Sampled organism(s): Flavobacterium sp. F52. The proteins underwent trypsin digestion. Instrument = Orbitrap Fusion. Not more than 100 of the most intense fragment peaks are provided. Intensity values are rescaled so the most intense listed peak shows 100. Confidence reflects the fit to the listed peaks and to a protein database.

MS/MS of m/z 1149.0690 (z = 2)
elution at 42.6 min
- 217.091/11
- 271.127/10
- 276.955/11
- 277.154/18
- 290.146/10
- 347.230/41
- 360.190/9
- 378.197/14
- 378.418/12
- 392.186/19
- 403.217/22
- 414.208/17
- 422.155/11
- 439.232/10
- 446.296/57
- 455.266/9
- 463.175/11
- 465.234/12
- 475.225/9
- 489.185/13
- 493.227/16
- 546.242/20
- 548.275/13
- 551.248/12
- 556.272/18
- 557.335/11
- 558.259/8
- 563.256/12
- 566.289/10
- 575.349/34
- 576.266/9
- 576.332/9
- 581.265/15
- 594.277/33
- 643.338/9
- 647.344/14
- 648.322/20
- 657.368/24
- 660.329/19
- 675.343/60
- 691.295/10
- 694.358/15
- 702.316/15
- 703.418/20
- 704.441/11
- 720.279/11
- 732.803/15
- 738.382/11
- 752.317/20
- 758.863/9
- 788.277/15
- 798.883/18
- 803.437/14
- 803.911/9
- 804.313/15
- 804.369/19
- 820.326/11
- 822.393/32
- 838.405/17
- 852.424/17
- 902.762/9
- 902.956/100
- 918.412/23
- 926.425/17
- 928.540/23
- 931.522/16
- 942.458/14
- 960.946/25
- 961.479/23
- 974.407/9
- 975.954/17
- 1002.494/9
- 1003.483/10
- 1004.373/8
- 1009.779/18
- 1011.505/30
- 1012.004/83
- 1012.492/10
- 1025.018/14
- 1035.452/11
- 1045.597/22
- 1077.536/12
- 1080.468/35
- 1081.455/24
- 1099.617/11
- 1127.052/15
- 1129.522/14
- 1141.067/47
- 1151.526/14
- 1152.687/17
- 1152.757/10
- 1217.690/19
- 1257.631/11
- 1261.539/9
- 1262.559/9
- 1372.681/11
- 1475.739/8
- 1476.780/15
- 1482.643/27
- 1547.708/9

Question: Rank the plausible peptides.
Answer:
  YLTDTVEEETANDIKEVLSK [99%]

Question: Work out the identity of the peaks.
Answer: y3 at 347.230, y4 at 446.296, y5 at 575.349, y9 at 1045.597, y11 at 1217.690, y13 at 1475.739, y13^2 at 738.382, y15^2 at 852.424, y16^2 at 902.956, b2 at 277.154, b3 at 378.197, b4 at 493.227, b5 at 594.277, b7 at 822.393, b9 at 1080.468, b16^2 at 926.425, b17^2 at 975.954, y5-H2O at 557.335, y10-NH3 at 1099.617, y18-NH3^2 at 1002.494, b3-H2O at 360.190, b4-H2O at 475.225, b5-H2O at 576.266, b6-H2O at 675.343, b7-H2O at 804.369, a4 at 465.234

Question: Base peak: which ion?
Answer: Assignment for m/z 902.956: y16^2, i.e. the last 16 residues (TVEEETANDIKEVLSK), charge 2+.

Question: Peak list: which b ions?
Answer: b2, b3, b4, b5, b7, b9, b16 and b17.

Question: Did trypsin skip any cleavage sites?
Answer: 1 in total, after K15.